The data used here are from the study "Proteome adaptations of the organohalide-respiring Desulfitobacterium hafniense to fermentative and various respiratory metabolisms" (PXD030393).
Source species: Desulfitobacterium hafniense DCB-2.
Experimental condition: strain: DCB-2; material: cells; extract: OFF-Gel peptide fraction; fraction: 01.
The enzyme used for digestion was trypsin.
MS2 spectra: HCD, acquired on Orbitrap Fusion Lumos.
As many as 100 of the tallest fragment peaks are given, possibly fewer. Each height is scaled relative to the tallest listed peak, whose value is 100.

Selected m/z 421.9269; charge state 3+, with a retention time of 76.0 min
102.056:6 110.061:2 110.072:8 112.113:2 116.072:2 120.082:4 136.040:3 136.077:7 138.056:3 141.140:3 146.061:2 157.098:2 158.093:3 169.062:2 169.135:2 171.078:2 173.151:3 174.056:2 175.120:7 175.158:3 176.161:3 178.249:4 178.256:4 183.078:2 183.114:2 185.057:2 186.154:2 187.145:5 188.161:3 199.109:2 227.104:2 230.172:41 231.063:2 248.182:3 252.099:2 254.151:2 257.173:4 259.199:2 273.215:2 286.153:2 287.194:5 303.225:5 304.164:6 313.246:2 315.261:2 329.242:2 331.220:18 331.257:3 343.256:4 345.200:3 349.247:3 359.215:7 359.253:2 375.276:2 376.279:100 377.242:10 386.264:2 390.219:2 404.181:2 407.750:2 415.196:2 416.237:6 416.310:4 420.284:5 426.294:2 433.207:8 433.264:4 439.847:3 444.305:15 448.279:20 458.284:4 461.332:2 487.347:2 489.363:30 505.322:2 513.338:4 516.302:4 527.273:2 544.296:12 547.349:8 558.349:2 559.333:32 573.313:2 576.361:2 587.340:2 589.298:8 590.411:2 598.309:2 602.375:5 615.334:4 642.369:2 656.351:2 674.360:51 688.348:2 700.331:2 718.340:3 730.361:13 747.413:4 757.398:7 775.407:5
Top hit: (+229.16)-TLDDTLK(+229.16), probability 95%
Chemical formula: C50[13C]8H100N10[15N]2O18; Calculated monoisotopic mass: 1262.7488 Da; Error: +8.0 ppm; Share of listed intensity explained: 52%; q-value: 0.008; From protein: Sec-independent translocation protein mttA/Hcf106 (Dhaf_3362, B8G2N0); Position in protein: 61-67; Measured neutral mass: 1262.759 Da; Residues whose order the peaks leave open: none
Fragment ions: [(230.172, "cleaved tag"), (231.063, "internal DD"), (287.194, "y3-NH3++"), (303.225, "a1"), (331.220, "b1"), (359.253, "y1-NH3"), (376.279, "y1"), (416.310, "a2"), (426.294, "b2-H2O"), (444.305, "b2"), (489.363, "y2"), (559.333, "b3"), (590.411, "y3"), (656.351, "b4-H2O"), (674.360, "b4"), (747.413, "a5"), (757.398, "b5-H2O"), (775.407, "b5")]